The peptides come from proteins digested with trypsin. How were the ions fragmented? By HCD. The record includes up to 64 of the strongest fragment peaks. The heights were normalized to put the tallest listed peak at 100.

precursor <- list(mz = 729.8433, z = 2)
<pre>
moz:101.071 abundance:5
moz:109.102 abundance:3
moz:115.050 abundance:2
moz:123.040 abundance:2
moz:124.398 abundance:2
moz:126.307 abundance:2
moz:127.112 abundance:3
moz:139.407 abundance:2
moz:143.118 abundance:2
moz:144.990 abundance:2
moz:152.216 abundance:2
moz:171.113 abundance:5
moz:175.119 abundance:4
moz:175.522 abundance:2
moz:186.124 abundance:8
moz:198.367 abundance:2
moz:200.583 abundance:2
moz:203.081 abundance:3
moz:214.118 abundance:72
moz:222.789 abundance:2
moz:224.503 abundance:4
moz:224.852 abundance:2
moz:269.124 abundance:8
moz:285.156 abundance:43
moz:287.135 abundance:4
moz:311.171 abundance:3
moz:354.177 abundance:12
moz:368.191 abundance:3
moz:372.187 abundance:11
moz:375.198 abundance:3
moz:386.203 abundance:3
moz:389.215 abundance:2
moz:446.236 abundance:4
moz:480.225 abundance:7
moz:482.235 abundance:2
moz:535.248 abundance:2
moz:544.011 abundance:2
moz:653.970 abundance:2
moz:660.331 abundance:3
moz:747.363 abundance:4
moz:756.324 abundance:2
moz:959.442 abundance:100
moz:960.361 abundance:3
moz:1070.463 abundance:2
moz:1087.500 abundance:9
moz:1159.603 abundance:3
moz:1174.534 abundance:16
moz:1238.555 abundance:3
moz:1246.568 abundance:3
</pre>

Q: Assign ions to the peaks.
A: 175.119 y1 +R, 375.198 y3 +AE, 446.236 y4 +A, 660.331 y6 +VD, 747.363 y7 +S, 959.442 y9 +PD, 480.225 y9^2, 1087.500 y10 +Q, 1174.534 y11 +S, 115.050 b1 +[+43.0058]-A, 214.118 b2 +V, 285.156 b3 +A, 372.187 b4 +S, 287.135 y2-NH3, 535.248 y10-H2O^2, 354.177 b4-H2O, 482.235 b5-H2O, 186.124 a2, 143.118 int. VA-CO, 171.113 int. VA, 386.203 int. VASQ, 101.071 imm. Q

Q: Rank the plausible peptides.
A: [+43.0058]-AVASQPDSVDAAER
Match confidence: very high, 99%

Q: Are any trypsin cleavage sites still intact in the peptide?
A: None present.

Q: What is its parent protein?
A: 4'-phosphopantetheine phosphatase (PANK4, Q9NVE7), residues 463 to 476.

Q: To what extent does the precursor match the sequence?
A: Theoretical m/z = 729.8446, thus error = -1.8 ppm.